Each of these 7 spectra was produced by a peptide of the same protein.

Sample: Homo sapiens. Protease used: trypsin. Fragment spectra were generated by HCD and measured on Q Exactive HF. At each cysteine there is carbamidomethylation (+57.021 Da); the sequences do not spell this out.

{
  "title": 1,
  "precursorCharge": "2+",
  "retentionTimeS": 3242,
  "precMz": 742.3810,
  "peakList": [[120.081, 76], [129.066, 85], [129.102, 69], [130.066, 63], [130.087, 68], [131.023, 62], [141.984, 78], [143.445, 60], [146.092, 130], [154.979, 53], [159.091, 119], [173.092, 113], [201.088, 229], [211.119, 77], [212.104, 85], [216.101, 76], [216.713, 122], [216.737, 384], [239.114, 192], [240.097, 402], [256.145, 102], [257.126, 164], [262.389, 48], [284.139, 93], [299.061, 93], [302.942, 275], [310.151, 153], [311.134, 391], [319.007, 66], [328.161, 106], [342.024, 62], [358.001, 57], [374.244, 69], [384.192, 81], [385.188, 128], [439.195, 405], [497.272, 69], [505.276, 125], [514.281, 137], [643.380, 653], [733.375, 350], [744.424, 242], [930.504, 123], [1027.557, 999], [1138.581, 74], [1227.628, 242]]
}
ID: QQAEPWTPTANLK, probability 0.99
Matched peaks:
mz,ion
129.102,y1-H2O
130.087,y1-NH3
159.091,immonium W
173.092,int. TA
201.088,int. AE
239.114,b2-H2O
240.097,b2-NH3
256.145,int. PW-CO
257.126,b2
284.139,int. PW
310.151,b3-H2O
311.134,b3-NH3
328.161,b3
374.244,y3
385.188,int. PWT
439.195,b4-H2O
497.272,int. PTANL
505.276,y9-H2O^2
514.281,y9^2
643.380,y6
733.375,precursor-H2O^2
744.424,y7
930.504,y8
1027.557,y9
1138.581,y10-H2O
1227.628,y11

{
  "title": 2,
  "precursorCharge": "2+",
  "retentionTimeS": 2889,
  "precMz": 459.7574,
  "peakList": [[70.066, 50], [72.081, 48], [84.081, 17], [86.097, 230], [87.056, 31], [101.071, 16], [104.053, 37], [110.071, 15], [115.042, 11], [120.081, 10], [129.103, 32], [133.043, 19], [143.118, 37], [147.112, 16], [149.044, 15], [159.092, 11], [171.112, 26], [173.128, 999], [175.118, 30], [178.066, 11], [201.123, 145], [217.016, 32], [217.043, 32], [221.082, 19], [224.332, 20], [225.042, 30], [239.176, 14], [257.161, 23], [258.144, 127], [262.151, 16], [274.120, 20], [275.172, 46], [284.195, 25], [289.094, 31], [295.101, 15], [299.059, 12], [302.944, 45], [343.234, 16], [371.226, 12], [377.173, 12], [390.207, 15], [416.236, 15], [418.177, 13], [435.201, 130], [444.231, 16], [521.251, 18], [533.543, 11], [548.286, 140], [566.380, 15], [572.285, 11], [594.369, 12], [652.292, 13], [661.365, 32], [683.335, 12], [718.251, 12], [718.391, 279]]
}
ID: SLGLLCQK, probability 0.99
Matched peaks:
mz,ion
84.081,immonium K-NH3
86.097,immonium L/I
101.071,immonium Q
129.103,y1-H2O
133.043,immonium C(cam)
143.118,int. LG-CO
147.112,y1
171.112,int. LG
173.128,a2
201.123,b2
257.161,y2-H2O
258.144,b3
274.120,int. LC
275.172,y2
284.195,int. LGL
289.094,int. CQ
343.234,a4
371.226,b4
416.236,y7^2
418.177,y3-NH3
435.201,y3
548.286,y4
661.365,y5
718.391,y6

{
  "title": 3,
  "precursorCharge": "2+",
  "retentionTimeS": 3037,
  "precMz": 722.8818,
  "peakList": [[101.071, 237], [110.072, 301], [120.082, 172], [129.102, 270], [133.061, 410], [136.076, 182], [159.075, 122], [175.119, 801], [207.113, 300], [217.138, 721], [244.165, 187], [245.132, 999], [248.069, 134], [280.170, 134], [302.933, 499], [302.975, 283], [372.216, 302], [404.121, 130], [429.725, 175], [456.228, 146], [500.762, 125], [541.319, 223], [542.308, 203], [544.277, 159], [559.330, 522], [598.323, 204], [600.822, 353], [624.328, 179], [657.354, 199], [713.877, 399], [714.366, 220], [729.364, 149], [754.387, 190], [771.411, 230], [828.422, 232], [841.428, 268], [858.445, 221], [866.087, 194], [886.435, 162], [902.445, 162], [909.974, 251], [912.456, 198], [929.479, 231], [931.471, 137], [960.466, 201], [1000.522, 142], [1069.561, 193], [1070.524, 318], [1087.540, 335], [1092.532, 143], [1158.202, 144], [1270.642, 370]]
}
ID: MLISAASPDIRDR, probability 0.99
Matched peaks:
mz,ion
159.075,int. SA
175.119,y1
217.138,a2
245.132,b2
429.725,y7^2
500.762,y9^2
541.319,y4-H2O
542.308,y4-NH3
544.277,y10^2
559.330,y4
600.822,y11^2
657.354,y12^2
713.877,precursor-H2O^2
714.366,precursor-NH3^2
754.387,y6-NH3
771.411,b8
841.428,y7-NH3
858.445,y7
886.435,b9
912.456,y8-NH3
929.479,y8
1000.522,y9
1070.524,y10-NH3
1087.540,y10
1270.642,b12

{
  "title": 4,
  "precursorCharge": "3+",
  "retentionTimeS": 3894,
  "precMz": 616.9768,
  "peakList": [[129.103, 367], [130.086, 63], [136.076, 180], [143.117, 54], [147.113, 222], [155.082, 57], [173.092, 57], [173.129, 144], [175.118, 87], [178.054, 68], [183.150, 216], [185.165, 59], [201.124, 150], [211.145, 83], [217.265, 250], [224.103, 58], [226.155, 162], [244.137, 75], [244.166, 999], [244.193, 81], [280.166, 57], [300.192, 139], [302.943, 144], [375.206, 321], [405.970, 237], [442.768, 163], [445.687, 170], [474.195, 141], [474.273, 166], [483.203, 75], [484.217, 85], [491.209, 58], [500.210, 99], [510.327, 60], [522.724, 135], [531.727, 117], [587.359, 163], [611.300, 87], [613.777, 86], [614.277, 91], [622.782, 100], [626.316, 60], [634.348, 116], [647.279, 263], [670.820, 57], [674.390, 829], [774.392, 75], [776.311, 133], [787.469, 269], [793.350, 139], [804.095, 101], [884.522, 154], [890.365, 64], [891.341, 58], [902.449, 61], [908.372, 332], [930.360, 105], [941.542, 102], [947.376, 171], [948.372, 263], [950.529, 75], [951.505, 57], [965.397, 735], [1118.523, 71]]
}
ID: QSREYEDGPLSLVMPK, probability 0.99
Matched peaks:
mz,ion
129.103,y1-H2O
130.086,y1-NH3
136.076,immonium Y
147.113,y1
155.082,int. GP
173.129,int. LS-CO
183.150,int. PL-CO
201.124,int. LS
211.145,int. PL
226.155,y2-H2O
244.166,y2
300.192,int. SLV
375.206,y3
442.768,y8^2
445.687,b7-H2O^2
474.195,b8-H2O^2
474.273,y4
483.203,b8^2
484.217,b4-NH3
510.327,int. PLSLV
522.724,b9-H2O^2
531.727,b9^2
587.359,y5
611.300,precursor-NH3^3
622.782,b11-H2O^2
647.279,b5-NH3
674.390,y6
776.311,b6-NH3
787.469,y7
793.350,b6
884.522,y8
890.365,b7-H2O
891.341,b7-NH3
908.372,b7
941.542,y9
947.376,b8-H2O
948.372,b8-NH3
965.397,b8

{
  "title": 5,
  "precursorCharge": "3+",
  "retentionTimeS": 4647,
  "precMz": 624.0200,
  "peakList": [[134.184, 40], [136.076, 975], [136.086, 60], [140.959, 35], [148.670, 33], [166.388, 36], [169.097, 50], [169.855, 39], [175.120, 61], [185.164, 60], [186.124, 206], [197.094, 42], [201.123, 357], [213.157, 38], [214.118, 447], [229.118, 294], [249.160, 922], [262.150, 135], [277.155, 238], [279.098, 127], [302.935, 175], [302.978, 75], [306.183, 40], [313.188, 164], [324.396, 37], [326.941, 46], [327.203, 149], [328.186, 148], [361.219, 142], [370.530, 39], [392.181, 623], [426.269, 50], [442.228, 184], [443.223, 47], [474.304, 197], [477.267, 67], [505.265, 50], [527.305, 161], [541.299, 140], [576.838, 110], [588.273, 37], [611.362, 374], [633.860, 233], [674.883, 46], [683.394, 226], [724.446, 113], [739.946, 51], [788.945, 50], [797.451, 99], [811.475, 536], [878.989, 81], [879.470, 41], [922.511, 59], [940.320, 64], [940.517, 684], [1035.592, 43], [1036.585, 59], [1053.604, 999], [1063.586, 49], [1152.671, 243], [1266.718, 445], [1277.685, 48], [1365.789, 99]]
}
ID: IYDIVNVLESLHLVSR, probability 0.99
Matched peaks:
mz,ion
136.076,immonium Y
175.120,y1
185.164,int. IV-CO
186.124,int. VN-CO
201.123,int. SL
213.157,int. IV
214.118,int. VN
229.118,int. DI
249.160,a2
262.150,y2
277.155,b2
279.098,int. YD
306.183,y5^2
313.188,int. VNV
327.203,int. IVN
328.186,int. DIV
361.219,y3
392.181,b3
426.269,int. IVNV
442.228,int. DIVN
474.304,y4
477.267,a4
505.265,b4
527.305,y9^2
576.838,y10^2
611.362,y5
633.860,y11^2
674.883,y12-NH3^2
683.394,y12^2
724.446,y6
788.945,y14-NH3^2
797.451,y14^2
811.475,y7
878.989,y15^2
922.511,y8-H2O
940.517,y8
1035.592,y9-H2O
1036.585,y9-NH3
1053.604,y9
1152.671,y10
1266.718,y11
1365.789,y12

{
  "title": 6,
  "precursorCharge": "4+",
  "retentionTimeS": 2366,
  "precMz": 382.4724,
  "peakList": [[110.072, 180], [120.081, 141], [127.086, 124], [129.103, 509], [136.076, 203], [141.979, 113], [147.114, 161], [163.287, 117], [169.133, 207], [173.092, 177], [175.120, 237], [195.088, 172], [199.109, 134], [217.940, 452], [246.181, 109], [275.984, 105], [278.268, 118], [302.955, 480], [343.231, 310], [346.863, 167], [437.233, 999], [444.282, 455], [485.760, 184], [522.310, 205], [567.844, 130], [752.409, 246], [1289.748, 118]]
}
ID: KFTPERNPITPVK, probability 0.99
Matched peaks:
mz,ion
120.081,immonium F
129.103,y1-H2O
147.114,y1
246.181,y2
343.231,y3
437.233,b7^2
444.282,y4
485.760,b8^2

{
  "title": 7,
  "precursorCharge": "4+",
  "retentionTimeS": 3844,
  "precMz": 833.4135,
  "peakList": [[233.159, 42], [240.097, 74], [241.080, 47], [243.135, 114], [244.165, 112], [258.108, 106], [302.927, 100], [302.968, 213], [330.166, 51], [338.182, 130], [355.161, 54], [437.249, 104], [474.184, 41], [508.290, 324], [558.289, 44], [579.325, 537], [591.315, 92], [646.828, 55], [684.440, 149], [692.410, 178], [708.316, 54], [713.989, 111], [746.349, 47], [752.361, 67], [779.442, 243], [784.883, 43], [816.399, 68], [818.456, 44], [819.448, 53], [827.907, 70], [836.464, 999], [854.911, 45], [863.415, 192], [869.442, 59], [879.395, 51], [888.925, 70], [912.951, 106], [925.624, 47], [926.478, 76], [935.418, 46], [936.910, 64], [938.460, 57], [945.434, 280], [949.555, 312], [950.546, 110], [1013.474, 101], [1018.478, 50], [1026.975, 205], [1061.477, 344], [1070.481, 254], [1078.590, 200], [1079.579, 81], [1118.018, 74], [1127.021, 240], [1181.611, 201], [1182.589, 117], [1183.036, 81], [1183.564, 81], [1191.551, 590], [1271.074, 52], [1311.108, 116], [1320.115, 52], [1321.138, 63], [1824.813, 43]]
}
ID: KVNSEPSSPYREEQGSGGYSLEIGSLAAVYR, probability 0.99
Matched peaks:
mz,ion
240.097,int. EQ-H2O
243.135,int. LE
258.108,int. EQ
330.166,int. SLE
338.182,y2
437.249,y3
508.290,y4
558.289,b5
579.325,y5
692.410,y6
713.989,b20^3
752.361,b13^2
779.442,y7
816.399,b14^2
818.456,y8-H2O
819.448,y8-NH3
836.464,y8
879.395,b16-H2O^2
936.910,b18-NH3^2
945.434,b18^2
949.555,y9
1026.975,b19^2
1061.477,b20-H2O^2
1070.481,b20^2
1078.590,y10
1118.018,b21-H2O^2
1127.021,b21^2
1183.036,b22-NH3^2
1191.551,b22^2
1311.108,b25-H2O^2
1320.115,b25^2

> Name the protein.
Transcription factor E2F7 (E2F7, Q96AV8).

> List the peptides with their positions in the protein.
KFTPERNPITPVK (59-71), QQAEPWTPTANLK (76-88), MLISAASPDIRDR (89-101), SLGLLCQK (146-153), IYDIVNVLESLHLVSR (186-201), KVNSEPSSPYREEQGSGGYSLEIGSLAAVYR (423-453), QSREYEDGPLSLVMPK (613-628).

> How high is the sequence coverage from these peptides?
Residues covered: 110; residues in the protein: 911; coverage: 12%.